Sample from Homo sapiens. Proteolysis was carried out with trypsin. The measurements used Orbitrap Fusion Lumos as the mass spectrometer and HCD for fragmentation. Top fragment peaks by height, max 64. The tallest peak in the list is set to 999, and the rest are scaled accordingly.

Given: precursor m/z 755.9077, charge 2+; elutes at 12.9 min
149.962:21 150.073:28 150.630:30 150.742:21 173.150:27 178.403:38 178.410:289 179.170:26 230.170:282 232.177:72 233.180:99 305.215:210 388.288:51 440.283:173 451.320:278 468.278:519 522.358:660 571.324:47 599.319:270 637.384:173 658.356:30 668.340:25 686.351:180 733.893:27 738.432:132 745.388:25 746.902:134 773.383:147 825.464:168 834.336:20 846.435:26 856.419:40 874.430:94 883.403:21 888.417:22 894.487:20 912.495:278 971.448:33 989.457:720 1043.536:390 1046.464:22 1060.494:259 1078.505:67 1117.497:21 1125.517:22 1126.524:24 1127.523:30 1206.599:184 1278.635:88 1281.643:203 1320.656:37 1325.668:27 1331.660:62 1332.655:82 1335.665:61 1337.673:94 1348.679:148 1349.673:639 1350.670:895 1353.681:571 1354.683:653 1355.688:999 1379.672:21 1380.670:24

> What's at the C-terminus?
The residue is lysine (K).

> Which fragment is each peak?
y1: 451.320
y2: 522.358
y3: 637.384
y4: 738.432
y5: 825.464
y6: 912.495
y7: 1043.536
b1: 468.278
b2: 599.319
b3: 686.351
b4: 773.383
b5: 874.430
b6: 989.457
b7: 1060.494
y6-H2O: 894.487
b3-H2O: 668.340
b5-H2O: 856.419
b6-H2O: 971.448
a1: 440.283
a2: 571.324
a3: 658.356
a4: 745.388
a5: 846.435
precursor-H2O++: 746.902
tag ion: 305.215

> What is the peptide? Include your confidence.
(tmtpro)-YMSSTDAK(tmtpro)
Reliability: 99%

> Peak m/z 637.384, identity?
m/z 637.384 corresponds to y3, i.e. the last 3 residues (DAK), charge 1+.

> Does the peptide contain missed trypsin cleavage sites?
None were missed.